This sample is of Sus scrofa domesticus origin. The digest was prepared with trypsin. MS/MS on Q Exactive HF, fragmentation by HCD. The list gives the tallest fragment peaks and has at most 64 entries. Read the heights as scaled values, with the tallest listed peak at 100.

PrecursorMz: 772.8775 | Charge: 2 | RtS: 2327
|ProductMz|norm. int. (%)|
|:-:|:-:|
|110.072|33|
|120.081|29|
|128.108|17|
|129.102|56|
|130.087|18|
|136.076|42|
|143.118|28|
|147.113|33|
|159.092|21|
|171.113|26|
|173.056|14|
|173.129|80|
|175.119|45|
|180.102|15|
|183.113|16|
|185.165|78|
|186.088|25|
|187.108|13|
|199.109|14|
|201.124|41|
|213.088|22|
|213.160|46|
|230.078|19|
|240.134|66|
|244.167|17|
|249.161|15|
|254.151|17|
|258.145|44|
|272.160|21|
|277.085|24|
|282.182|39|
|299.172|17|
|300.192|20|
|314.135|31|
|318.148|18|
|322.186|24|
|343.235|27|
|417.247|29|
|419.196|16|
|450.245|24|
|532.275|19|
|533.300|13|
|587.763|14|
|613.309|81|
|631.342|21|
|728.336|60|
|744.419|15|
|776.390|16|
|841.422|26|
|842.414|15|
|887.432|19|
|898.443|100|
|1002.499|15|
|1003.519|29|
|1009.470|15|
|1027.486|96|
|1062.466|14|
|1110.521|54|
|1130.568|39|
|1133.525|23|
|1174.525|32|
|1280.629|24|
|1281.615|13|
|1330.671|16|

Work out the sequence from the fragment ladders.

Precursor m/z 772.8775 at 2+ works out to 1543.740 Da neutral mass.

Reading the y ions from the C-terminus, with water plus a proton (19.018) as the start:
y1 175.119: +156.101 = R
y2 322.186: +147.067 = F
y3 450.245: +128.059 = Q
y4 613.309: +163.064 = Y
y5 728.336: +115.027 = D
y6 841.422: +113.086 = L/I
y7 898.443: +57.021 = G
y8 1027.486: +129.043 = E
y9 1174.525: +147.039 = M(+15.99)
Step from the last y ion to MH+: 370.22 = an unresolved gap

Series: b; read from: N-terminus; start: a proton (1.007):
b2 201.124: +200.117 = a gap that may be L/I + S, or T + V (this step gives no order)
b3 258.145: +57.021 = G

Joining the ladders at b 258.145 and y 1174.525: 113.09 = L/I

So far the sequence reads [200.117]GLM[Oxidation]EGLDYQFR, with masses in place of the unread parts. I and L are not distinguished.

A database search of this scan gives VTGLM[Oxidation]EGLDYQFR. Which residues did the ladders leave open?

The gap of 200.117 is VT, calculated 200.116.
The whole peptide comes to 1543.734 Da, against 1543.740 measured.

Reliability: 0.99
Assignments:
120.081	imm. F
136.076	imm. Y
143.118	internal-GL-CO
171.113	internal-GL
173.129	a2+
175.119	y1+
183.113	b2-H2O+
201.124	b2+
240.134	b3-H2O+
254.151	internal-TGL-H2O
258.145	b3+
272.160	internal-TGL
277.085	internal-M[Oxidation]E
318.148	internal-GLM[Oxidation]
322.186	y2+
419.196	internal-TGLM[Oxidation]
450.245	y3+
587.763	y9++
613.309	y4+
728.336	y5+
841.422	y6+
898.443	y7+
1009.470	y8-H2O+
1027.486	y8+
1110.521	y9-CH4SO+
1174.525	y9+
1280.629	y11-CH4SO+